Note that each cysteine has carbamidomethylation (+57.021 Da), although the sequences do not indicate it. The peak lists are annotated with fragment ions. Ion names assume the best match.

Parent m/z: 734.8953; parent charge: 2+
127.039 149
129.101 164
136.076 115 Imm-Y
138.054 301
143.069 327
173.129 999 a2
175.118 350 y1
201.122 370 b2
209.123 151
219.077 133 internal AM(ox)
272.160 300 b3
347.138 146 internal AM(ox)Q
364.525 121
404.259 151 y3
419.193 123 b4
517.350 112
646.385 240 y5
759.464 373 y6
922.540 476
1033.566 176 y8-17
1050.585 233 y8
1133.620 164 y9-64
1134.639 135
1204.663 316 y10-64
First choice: SIAM(ox)QYLELTKR (confidence 99%)
Error: +0.3 ppm
Intensity explained: 68%
Bond coverage: 7 of 11
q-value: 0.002
Taxon: Homo sapiens
Observed mass: 1467.776 Da

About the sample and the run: This one is from Homo sapiens. Experimental condition: treatment: bait MBTPS1 (S1P); extract: co-immunoprecipitation. Protease used: trypsin. MS instrument: TripleTOF 5600 | fragmentation: HCD.